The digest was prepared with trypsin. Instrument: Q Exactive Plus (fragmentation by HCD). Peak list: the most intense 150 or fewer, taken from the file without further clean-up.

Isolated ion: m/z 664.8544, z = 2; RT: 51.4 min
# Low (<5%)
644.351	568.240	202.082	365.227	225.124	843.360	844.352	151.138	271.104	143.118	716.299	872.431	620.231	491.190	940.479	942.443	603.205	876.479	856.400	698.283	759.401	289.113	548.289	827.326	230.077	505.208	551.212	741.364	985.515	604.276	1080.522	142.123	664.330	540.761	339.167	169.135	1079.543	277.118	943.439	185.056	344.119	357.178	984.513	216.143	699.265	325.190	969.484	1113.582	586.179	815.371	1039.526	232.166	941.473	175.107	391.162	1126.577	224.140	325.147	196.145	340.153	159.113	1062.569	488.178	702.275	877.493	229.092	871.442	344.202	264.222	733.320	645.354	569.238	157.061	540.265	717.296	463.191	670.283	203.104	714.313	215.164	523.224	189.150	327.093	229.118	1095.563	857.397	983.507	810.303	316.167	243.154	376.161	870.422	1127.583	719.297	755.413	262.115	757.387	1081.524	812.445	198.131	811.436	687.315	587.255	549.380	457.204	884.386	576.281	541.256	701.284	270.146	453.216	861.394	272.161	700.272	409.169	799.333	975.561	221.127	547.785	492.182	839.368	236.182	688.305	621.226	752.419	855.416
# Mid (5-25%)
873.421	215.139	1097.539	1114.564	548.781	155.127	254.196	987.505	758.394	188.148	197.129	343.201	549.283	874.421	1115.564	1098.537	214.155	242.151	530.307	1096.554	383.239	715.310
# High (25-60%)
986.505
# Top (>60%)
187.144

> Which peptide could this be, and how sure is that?
TLQLDNNFEVK(+8)
Certainty: 0.99

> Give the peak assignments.
155.127 is y1 | 187.144 is a2 | 188.148 is a2 13C | 189.150 is a2 13C2 | 197.129 is b2-18 | 198.131 is b2-18 13C | 202.082 is int(DN-28) | 214.155 is int(LQ-28) | 215.139 is b2 | 216.143 is b2 13C | 229.092 is int(NN) | 229.118 is int(LD) | 230.077 is int(DN) | 242.151 is int(LQ) | 243.154 is int(LQ) 13C | 254.196 is y2 | 277.118 is int(FE) | 325.190 is b3-18 | 343.201 is b3 | 344.119 is int(DNN) | 344.202 is b3 13C | 357.178 is int(QLD) | 365.227 is y3-18 | 376.161 is int(NNF) | 383.239 is y3 | 391.162 is int(NFE) | 457.204 is int(LDNN) | 491.190 is int(DNNF) | 505.208 is int(NNFE) | 530.307 is y4 | 548.781 is y9-18^2 | 549.283 is y9-18^2 13C | 644.351 is y5 | 645.354 is y5 13C | 741.364 is y6-17 | 758.394 is y6 | 759.401 is y6 13C | 855.416 is y7-18 | 856.400 is y7-17 | 857.397 is y7-17 13C | 873.421 is y7 | 874.421 is y7 13C | 969.484 is y8-17 | 986.505 is y8 | 987.505 is y8 13C | 1096.554 is y9-18 | 1097.539 is y9-17 | 1098.537 is y9-17 13C | 1114.564 is y9 | 1115.564 is y9 13C

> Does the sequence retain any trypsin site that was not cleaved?
Missed cleavages: none.

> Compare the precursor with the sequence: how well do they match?
The calculated m/z comes out at 664.8504, for an error of +6.0 ppm.

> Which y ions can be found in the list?
y1, y2, y3, y4, y5, y6, y7, y8 and y9.

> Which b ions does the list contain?
b2 and b3.